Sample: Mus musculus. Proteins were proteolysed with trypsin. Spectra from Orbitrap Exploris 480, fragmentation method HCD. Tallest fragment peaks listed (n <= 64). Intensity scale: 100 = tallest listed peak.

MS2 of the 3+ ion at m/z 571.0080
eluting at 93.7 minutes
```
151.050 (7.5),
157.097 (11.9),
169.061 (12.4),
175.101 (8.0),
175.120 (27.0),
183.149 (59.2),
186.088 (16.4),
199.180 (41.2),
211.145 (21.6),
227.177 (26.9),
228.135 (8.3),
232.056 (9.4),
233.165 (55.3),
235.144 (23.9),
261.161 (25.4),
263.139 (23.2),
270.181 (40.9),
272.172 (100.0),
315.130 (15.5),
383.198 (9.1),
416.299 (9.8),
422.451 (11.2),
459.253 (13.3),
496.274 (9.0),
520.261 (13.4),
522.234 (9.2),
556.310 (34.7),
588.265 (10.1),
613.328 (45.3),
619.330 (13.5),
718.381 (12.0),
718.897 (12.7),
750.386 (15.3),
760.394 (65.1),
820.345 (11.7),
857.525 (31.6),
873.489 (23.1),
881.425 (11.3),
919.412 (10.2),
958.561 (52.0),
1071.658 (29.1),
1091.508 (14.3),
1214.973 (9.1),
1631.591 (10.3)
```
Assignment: ILEGQVITGGIVDLKR
Probability correct: 90%
Mass error: -1.1 ppm | Explained intensity: 28% | Bonds covered: 6 of 15 | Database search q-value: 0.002
Assigned peaks: y1 175.120; a2 199.180; b2 227.177; int GGI 228.135; int GIV 270.181; int EGQ 315.130; y3 416.299; y8 857.525; y9 958.561; y10 1071.658